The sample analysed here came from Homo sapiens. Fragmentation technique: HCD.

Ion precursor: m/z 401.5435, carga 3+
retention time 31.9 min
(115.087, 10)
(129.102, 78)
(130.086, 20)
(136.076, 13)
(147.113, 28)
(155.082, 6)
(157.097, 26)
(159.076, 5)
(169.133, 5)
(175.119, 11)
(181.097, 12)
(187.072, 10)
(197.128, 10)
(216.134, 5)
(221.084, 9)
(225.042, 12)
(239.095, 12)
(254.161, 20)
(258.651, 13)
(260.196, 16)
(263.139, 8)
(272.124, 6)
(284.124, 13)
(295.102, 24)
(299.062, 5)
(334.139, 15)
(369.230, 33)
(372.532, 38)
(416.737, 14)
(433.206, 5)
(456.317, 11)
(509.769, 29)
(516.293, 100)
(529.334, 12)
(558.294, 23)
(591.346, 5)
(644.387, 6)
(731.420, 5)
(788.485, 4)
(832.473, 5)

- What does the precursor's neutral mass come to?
  1201.609 Da, i.e. (m/z − 1.00728) × 3.

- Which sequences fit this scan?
  SPWTSPTWLK
How sure: very high
Alternative assignments: -

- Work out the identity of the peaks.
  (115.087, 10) n/a
(129.102, 78) y1-H2O
(130.086, 20) y1-NH3
(136.076, 13) n/a
(147.113, 28) y1
(155.082, 6) n/a
(157.097, 26) a2
(159.076, 5) n/a
(169.133, 5) n/a
(175.119, 11) n/a
(181.097, 12) n/a
(187.072, 10) n/a
(197.128, 10) n/a
(216.134, 5) n/a
(221.084, 9) n/a
(225.042, 12) n/a
(239.095, 12) n/a
(254.161, 20) n/a
(258.651, 13) n/a
(260.196, 16) y2
(263.139, 8) n/a
(272.124, 6) n/a
(284.124, 13) n/a
(295.102, 24) n/a
(299.062, 5) n/a
(334.139, 15) n/a
(369.230, 33) n/a
(372.532, 38) n/a
(416.737, 14) y7^2
(433.206, 5) n/a
(456.317, 11) n/a
(509.769, 29) y8^2
(516.293, 100) n/a
(529.334, 12) n/a
(558.294, 23) y9^2
(591.346, 5) n/a
(644.387, 6) y5
(731.420, 5) y6
(788.485, 4) n/a
(832.473, 5) y7